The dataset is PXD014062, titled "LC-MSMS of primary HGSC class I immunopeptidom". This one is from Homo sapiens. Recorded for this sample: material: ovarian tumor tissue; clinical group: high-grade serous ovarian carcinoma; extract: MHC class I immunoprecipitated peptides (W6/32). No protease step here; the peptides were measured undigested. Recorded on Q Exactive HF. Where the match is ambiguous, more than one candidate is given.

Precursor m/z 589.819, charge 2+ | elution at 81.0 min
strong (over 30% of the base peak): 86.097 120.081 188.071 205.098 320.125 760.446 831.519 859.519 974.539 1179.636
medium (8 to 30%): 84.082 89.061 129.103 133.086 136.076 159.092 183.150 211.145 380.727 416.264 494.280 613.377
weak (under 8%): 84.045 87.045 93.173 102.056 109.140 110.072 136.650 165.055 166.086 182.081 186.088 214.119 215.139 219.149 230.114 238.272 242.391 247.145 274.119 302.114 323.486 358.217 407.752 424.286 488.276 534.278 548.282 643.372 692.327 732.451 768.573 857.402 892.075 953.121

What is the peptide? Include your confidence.
KRSIQFVDW (prob. 0.99)

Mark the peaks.
84.045 is Imm-Q-NH3, 84.082 is Imm-K-NH3, 86.097 is Imm-L/I, 120.081 is Imm-F, 159.092 is Imm-W, 205.098 is y1, 219.149 is int. FV-CO, 247.145 is int. FV, 302.114 is y2-H2O, 320.125 is y2, 380.727 is b6^2+, 613.377 is b5, 732.451 is a6, 760.446 is b6, 831.519 is a7, 859.519 is b7, 974.539 is b8